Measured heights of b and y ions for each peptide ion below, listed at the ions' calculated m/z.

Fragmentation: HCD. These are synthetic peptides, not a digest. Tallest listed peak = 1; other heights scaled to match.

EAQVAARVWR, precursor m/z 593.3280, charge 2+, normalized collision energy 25
175.119: 0.700 <y1>
201.087: 0.060 <b2>
329.146: 0.260 <b3>
361.198: 0.070 <y2>
428.214: 0.090 <b4>
429.259: 0.060 <y7^2>
460.267: 0.100 <y3>
493.288: 0.110 <y8^2>
528.807: 1.000 <y9^2>
687.405: 0.070 <y5>
726.389: 0.080 <b7>
758.442: 0.080 <y6>
825.458: 0.100 <b8>
985.569: 0.050 <y8>
1011.537: 0.580 <b9>

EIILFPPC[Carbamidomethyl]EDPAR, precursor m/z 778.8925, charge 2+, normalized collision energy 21
243.134: 0.070 <b2>
343.209: 0.030 <y3>
356.218: 0.150 <b3>
469.302: 0.200 <b4>
471.211: 0.170 <y8^2>
544.745: 0.060 <y9^2>
616.370: 0.290 <b5>
657.829: 0.030 <y11^2>
713.423: 0.020 <b6>
844.362: 0.030 <y7>
941.415: 1.000 <y8>
1088.483: 0.180 <y9>
1201.567: 0.080 <y10>
1314.651: 0.020 <y11>

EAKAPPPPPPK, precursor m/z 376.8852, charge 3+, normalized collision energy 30
147.113: 0.070 <y1>
219.639: 0.020 <y4^2>
244.166: 0.420 <y2>
249.140: 0.090 <b5^2>
268.166: 0.040 <y5^2>
297.666: 0.300 <b6^2>
329.182: 0.030 <b3>
341.218: 1.000 <y3>
346.192: 0.020 <b7^2>
400.219: 0.160 <b4>
438.271: 0.870 <y4>
497.272: 0.420 <b5>
535.324: 0.380 <y5>
594.325: 0.050 <b6>
632.377: 0.030 <y6>

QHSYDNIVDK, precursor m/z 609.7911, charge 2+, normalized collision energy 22
262.140: 0.286 <y2>
266.125: 0.286 <b2>
545.762: 0.143 <y9^2>
588.335: 0.143 <y5>
953.457: 1.000 <y8>

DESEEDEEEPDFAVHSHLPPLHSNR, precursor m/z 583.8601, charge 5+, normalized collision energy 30
175.119: 0.020 <y1>
245.077: 0.240 <b2>
257.130: 0.070 <y4^2>
332.109: 0.030 <b3>
362.198: 0.060 <y6^2>
376.194: 0.140 <y3>
410.725: 1.000 <y7^2>
461.151: 0.130 <b4>
465.253: 0.050 <y12^3>
467.267: 0.030 <y8^2>
488.932: 0.050 <y13^3>
513.253: 0.140 <y4>
537.955: 0.130 <y14^3>
576.297: 0.070 <y15^3>
579.312: 0.030 <y10^2>
590.194: 0.080 <b5>
608.648: 0.520 <y16^3>
626.337: 0.060 <y5>
647.842: 0.110 <y11^2>
697.376: 0.060 <y12^2>
705.221: 0.080 <b6>
723.390: 0.210 <y6>
732.895: 0.070 <y13^2>
806.429: 0.140 <y14^2>
820.442: 0.580 <y7>
834.264: 0.070 <b7>
863.942: 0.080 <y15^2>
912.469: 0.120 <y16^2>
933.526: 0.030 <y8>
963.306: 0.060 <b8>
1070.585: 0.030 <y9>

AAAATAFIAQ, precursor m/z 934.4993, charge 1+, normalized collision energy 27
143.081: 0.010 <b2>
147.076: 0.070 <y1>
214.119: 0.080 <b3>
218.114: 0.250 <y2>
285.156: 0.140 <b4>
331.198: 0.070 <y3>
386.203: 0.310 <b5>
457.241: 0.620 <b6>
478.266: 0.200 <y4>
549.303: 0.060 <y5>
604.309: 1.000 <b7>
650.351: 0.040 <y6>
717.393: 0.480 <b8>
721.388: 0.020 <y7>
788.430: 0.130 <b9>

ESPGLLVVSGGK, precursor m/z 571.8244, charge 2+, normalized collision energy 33
147.113: 0.030 <y1>
204.134: 0.040 <y2>
217.082: 0.060 <b2>
261.156: 0.120 <y3>
348.188: 0.340 <y4>
371.156: 0.010 <b4>
447.256: 0.400 <y5>
463.787: 1.000 <y10^2>
484.240: 0.010 <b5>
507.303: 0.030 <y11^2>
546.325: 0.510 <y6>
659.409: 0.590 <y7>
772.493: 0.170 <y8>
829.514: 0.430 <y9>
926.567: 0.230 <y10>

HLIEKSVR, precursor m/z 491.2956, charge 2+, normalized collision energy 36
175.119: 0.300 <y1>
251.150: 0.590 <b2>
361.219: 0.040 <y3>
364.234: 0.070 <b3>
422.766: 0.020 <y7^2>
489.314: 0.180 <y4>
618.357: 0.300 <y5>
731.441: 1.000 <y6>
844.525: 0.550 <y7>

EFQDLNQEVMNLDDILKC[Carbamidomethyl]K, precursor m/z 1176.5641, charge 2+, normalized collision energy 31
307.143: 1.000 <y2>
405.177: 0.105 <b3>
435.238: 0.842 <y3>
520.204: 0.474 <b4>
548.323: 0.631 <y4>
633.288: 0.316 <b5>
661.407: 0.474 <y5>
747.331: 0.263 <b6>
776.433: 0.368 <y6>
860.424: 0.263 <y14^2>
875.389: 0.263 <b7>
891.460: 0.421 <y7>
916.966: 0.316 <y15^2>
974.479: 0.368 <y16^2>
1004.544: 0.158 <y8>
1038.509: 0.105 <y17^2>
1103.500: 0.263 <b9>
1118.587: 0.684 <y9>
1249.628: 0.947 <y10>
1348.696: 0.579 <y11>
1477.739: 0.421 <y12>
1719.840: 0.263 <y14>

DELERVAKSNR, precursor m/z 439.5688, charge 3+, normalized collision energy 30
175.119: 0.040 <y1>
245.077: 0.180 <b2>
252.648: 0.020 <y4^2>
288.167: 0.010 <y5^2>
289.162: 0.010 <y2>
322.156: 0.020 <b5^2>
376.194: 0.150 <y3>
415.751: 0.110 <y7^2>
480.273: 0.320 <y8^2>
504.289: 0.100 <y4>
536.815: 1.000 <y9^2>
575.326: 0.050 <y5>
601.336: 0.080 <y10^2>
643.305: 0.030 <b5>
674.394: 0.020 <y6>
742.373: 0.020 <b6>
813.410: 0.020 <b7>

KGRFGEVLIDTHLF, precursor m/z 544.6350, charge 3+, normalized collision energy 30
166.086: 0.180 <y1>
273.661: 0.010 <b5^2>
279.170: 0.300 <y2>
338.182: 0.210 <b6^2>
373.198: 0.140 <y6^2>
387.716: 0.740 <b7^2>
416.229: 0.160 <y3>
429.740: 0.080 <y7^2>
444.259: 1.000 <b8^2>
500.801: 0.220 <b9^2>
517.277: 0.380 <y4>
546.315: 0.020 <b5>
558.314: 0.500 <b10^2>
608.838: 0.360 <b11^2>
632.304: 0.600 <y5>
645.840: 0.020 <y11^2>
675.357: 0.240 <b6>
677.367: 0.590 <b12^2>
733.909: 0.040 <b13^2>
745.388: 0.650 <y6>
752.401: 0.170 <y13^2>
774.426: 0.330 <b7>
858.472: 0.230 <y7>
887.510: 0.210 <b8>
957.540: 0.020 <y8>
1115.621: 0.030 <b10>
1216.668: 0.040 <b11>

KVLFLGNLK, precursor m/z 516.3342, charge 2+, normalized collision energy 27
147.113: 0.070 <y1>
228.171: 0.150 <b2>
260.197: 0.030 <y2>
341.255: 0.080 <b3>
374.240: 0.020 <y3>
431.261: 0.130 <y4>
488.323: 0.040 <b4>
544.345: 0.160 <y5>
601.407: 0.040 <b5>
691.414: 0.350 <y6>
772.472: 0.040 <b7>
804.498: 1.000 <y7>
885.556: 0.070 <b8>
903.566: 0.480 <y8>